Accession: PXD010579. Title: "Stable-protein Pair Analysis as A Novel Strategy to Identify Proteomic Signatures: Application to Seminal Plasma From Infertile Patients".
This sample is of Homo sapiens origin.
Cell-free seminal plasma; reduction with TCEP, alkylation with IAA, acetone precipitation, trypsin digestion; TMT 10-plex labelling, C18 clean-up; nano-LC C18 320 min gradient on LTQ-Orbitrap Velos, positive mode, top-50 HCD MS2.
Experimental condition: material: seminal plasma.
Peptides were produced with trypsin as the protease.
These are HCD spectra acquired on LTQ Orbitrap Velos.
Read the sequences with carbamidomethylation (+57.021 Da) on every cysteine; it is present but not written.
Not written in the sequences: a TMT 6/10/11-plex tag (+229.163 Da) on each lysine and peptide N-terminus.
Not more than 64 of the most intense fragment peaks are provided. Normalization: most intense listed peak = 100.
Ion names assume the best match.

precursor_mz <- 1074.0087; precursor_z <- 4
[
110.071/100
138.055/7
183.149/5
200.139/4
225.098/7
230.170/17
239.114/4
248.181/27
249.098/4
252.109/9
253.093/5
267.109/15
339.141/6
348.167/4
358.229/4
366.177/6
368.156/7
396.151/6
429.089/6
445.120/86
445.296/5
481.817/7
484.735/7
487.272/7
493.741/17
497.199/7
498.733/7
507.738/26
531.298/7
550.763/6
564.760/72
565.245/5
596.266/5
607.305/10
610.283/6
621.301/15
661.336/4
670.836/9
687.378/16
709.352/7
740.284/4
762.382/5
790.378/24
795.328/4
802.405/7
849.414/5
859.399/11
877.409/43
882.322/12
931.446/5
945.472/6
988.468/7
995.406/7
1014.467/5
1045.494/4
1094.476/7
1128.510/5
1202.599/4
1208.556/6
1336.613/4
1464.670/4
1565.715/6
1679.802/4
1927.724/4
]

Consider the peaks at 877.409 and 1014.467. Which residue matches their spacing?
Here the gap is 137.058, a match for histidine (H) with its residue mass of 137.059.

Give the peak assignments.
- y6, 687.378
- y7, 802.405
- y8, 931.446
- y9, 1045.494
- y10, 1208.556
- y11, 1336.613
- y12, 1464.670
- y13, 1565.715
- b1, 358.229
- b2, 487.272
- b4, 661.336
- b5, 790.378
- b6, 877.409
- b7, 1014.467
- b7^2, 507.738
- b8, 1128.510
- b8^2, 564.760
- b9^2, 621.301
- b10^2, 670.836
- y10-NH3^2, 596.266
- b6-H2O, 859.399
- b7-H2O^2, 498.733
- a5, 762.382
- a6, 849.414
- int(SH), 225.098
- int(EH-CO), 239.114
- int(EH-H2O), 249.098
- int(HN), 252.109
- int(DH), 253.093
- int(EH), 267.109
- int(SHN), 339.141
- int(HEV-H2O), 348.167
- int(HEV), 366.177
- int(TEH), 368.156
- int(EHE), 396.151
- int(TEHE), 497.199
- immonium H, 110.071
- intact tag, 230.170

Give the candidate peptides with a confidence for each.
QESSESHNIVITEHEVAQDDHLTQQYNEDRNPIST
Match confidence: high

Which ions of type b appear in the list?
b1, b2, b4, b5, b6, b7, b8, b9 and b10.